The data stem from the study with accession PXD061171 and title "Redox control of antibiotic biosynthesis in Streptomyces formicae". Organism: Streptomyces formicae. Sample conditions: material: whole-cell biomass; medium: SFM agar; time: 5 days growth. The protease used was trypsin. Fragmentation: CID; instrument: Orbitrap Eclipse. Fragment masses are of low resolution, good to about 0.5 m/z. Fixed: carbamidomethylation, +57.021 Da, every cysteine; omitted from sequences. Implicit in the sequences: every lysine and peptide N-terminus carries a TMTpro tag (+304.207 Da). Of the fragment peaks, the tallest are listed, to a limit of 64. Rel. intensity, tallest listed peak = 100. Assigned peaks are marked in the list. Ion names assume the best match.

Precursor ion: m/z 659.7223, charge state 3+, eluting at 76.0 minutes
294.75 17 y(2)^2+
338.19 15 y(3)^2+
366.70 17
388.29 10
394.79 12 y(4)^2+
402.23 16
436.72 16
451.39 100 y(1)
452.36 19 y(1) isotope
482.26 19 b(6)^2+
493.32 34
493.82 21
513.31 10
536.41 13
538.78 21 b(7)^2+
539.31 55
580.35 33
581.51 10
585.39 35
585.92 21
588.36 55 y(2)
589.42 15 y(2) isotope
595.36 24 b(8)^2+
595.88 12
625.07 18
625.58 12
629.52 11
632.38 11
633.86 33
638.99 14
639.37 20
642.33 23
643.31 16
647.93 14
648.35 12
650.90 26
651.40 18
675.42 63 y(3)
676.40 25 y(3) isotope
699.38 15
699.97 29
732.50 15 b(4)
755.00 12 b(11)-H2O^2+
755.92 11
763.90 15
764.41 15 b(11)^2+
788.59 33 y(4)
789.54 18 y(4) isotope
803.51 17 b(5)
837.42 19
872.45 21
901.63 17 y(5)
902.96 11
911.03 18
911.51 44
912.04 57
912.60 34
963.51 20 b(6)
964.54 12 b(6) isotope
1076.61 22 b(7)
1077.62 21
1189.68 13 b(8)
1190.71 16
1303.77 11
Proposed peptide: EQGIACIIISHK - confident
Mods: only the fixed ones; Precursor error: +3.9 ppm; Explained intensity: 40%; Bond coverage: 8 of 11; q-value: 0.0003; Protein: L-arabinose transport ATP-binding protein AraG (KY5_6803c, A0A291QJC8); Residues whose order the peaks leave open: E1-I4